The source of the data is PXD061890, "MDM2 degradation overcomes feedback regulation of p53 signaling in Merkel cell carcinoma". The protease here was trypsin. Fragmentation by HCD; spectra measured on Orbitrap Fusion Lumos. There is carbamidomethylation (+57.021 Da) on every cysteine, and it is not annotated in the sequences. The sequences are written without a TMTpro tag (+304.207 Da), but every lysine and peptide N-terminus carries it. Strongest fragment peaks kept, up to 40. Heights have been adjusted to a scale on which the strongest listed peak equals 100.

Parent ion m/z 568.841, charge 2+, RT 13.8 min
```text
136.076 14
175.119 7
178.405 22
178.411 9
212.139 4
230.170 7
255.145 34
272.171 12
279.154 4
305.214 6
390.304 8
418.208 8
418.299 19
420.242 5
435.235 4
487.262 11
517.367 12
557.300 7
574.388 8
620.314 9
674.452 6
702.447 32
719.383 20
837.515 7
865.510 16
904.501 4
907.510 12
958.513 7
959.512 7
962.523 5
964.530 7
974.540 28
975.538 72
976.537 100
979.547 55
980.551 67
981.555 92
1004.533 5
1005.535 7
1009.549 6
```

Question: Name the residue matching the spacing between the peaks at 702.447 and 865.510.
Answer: A residue mass of 163.063, that of tyrosine (Y), matches the observed gap of 163.063.

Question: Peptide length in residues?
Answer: Its length is 7 residues.

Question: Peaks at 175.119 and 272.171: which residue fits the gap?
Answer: The gap comes to 97.052. The residue that fits is proline (P), residue mass 97.053.

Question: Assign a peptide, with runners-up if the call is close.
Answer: IVGQYPR
Posterior probability: 99%
Other candidates: none

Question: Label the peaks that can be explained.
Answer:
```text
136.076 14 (imm. Y)
175.119 7 (y1)
178.405 22 (none)
178.411 9 (none)
212.139 4 (none)
230.170 7 (none)
255.145 34 (y2-NH3)
272.171 12 (y2)
279.154 4 (none)
305.214 6 (tag ion)
390.304 8 (a1)
418.208 8 (y3-NH3)
418.299 19 (b1)
420.242 5 (none)
435.235 4 (y3)
487.262 11 (none)
517.367 12 (b2)
557.300 7 (none)
574.388 8 (b3)
620.314 9 (y5)
674.452 6 (a4)
702.447 32 (b4)
719.383 20 (y6)
837.515 7 (a5)
865.510 16 (b5)
904.501 4 (none)
907.510 12 (none)
958.513 7 (none)
959.512 7 (none)
962.523 5 (none)
964.530 7 (none)
974.540 28 (none)
975.538 72 (none)
976.537 100 (none)
979.547 55 (none)
980.551 67 (none)
981.555 92 (none)
1004.533 5 (none)
1005.535 7 (none)
1009.549 6 (none)
```

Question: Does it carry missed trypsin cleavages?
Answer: Missed cleavages: none.

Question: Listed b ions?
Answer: b1, b2, b3, b4 and b5.

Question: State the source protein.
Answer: Exportin-1 (XPO1, O14980), residues 547 to 553.

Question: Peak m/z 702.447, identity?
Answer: Identity of m/z 702.447: b4 - the first 4 residues (IVGQ), charge 1+.